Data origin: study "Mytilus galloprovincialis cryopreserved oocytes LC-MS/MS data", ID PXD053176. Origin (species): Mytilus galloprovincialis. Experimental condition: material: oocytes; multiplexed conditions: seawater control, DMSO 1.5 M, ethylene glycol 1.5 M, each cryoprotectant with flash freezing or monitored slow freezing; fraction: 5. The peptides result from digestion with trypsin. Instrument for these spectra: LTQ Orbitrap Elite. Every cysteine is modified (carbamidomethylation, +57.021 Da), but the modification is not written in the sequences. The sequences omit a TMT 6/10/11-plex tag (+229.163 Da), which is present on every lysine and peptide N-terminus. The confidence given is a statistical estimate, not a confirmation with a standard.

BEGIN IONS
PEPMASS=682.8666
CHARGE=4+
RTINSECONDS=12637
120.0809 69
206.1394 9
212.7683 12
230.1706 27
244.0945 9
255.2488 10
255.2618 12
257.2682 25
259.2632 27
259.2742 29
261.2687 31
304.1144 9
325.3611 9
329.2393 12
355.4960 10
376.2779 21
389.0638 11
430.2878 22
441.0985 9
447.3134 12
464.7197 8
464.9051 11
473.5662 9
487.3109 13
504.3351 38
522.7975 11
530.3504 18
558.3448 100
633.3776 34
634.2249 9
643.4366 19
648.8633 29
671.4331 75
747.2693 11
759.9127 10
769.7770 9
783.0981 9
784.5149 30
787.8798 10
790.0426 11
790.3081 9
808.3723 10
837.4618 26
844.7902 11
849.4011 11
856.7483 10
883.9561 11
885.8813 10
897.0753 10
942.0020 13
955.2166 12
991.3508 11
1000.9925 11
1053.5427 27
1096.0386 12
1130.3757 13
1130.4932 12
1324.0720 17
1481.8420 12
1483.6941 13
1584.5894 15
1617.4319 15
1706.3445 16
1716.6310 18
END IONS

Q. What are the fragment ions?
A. 376.28 -> y1 | 504.34 -> y2 | 633.38 -> y3 | 837.46 -> y5 | 1053.54 -> y7 | 329.24 -> b1 | 430.29 -> b2 | 558.34 -> b3 | 671.43 -> b4 | 784.51 -> b5 | 487.31 -> y2-NH3 | 530.35 -> a3 | 643.44 -> a4 | 244.09 -> int DQ | 304.11 -> int SDT | 120.08 -> immonium F | 230.17 -> intact tag

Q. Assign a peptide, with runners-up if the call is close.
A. VTQIISDTFDQVVSEGFEQK [0.99]